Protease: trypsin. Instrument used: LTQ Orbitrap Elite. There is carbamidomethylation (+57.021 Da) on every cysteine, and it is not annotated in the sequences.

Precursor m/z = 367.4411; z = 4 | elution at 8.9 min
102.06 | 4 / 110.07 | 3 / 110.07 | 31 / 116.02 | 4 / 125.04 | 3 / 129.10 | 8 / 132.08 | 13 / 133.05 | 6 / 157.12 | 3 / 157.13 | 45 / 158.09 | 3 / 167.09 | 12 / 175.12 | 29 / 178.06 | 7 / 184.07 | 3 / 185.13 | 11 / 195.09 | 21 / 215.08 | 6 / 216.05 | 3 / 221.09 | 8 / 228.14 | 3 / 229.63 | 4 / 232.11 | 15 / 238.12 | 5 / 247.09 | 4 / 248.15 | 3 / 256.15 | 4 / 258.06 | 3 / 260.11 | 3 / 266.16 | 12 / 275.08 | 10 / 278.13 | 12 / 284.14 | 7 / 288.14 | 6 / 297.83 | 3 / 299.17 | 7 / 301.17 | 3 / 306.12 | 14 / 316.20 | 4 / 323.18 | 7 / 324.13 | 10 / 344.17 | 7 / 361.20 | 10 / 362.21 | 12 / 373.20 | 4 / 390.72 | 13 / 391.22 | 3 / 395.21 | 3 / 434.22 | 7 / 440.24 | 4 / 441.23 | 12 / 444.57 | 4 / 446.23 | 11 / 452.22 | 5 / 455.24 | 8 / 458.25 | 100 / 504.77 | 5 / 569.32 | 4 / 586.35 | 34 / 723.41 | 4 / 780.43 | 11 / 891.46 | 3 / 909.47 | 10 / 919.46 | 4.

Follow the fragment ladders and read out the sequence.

Converting the precursor at m/z 367.4411 (4+) to neutral mass gives 1465.735 Da.

Take water plus a proton (19.018) as the start and read the y series from the C-terminus:
y1 175.12: +156.10 = R
y2 361.20: +186.08 = W
y3 458.25: +97.05 = P
y4 586.35: +128.10 = K
y5 723.41: +137.06 = H
y6 780.43: +57.02 = G
y7 909.47: +129.04 = E
From the last y ion up to MH+: 557.27 = an unresolved gap

b ions, from the N-terminus, starting at a proton (1.007):
b2 185.13: +184.12 = perhaps A + L/I (order unknown)
b3 299.17: +114.04 = N

Joining the ladders at b 299.17 and y 909.47: 259.11 = perhaps C(+57.02) + V, or M + Q (order unknown)

Putting the steps together: [184.12 Da]N[259.11 Da]EGHKPWR. This is not a full sequence.

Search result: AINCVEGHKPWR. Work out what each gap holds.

184.12: AI, 184.121 by calculation
259.11: C[Carbamidomethyl]V, 259.099 by calculation
Calculated mass 1465.725 Da; observed 1465.735 Da.

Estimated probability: 99%
Annotated peaks: 102.06: imm E | 110.07: imm H | 157.13: a2 | 158.09: y1-NH3 | 167.09: int. GH-CO | 175.12: y1 | 185.13: b2 | 195.09: int. GH | 229.63: y3++ | 247.09: int. NC-CO | 266.16: int. HK | 275.08: int. NC | 299.17: b3 | 306.12: int. EGH-H2O | 323.18: int. GHK | 324.13: int. EGH | 344.17: y2-NH3 | 361.20: y2 | 362.21: y5++ | 390.72: y6++ | 440.24: y3-H2O | 441.23: y3-NH3 | 446.23: y7-H2O++ | 452.22: int. EGHK | 455.24: y7++ | 458.25: y3 | 504.77: y8++ | 569.32: y4-NH3 | 586.35: y4 | 723.41: y5 | 780.43: y6 | 891.46: y7-H2O | 909.47: y7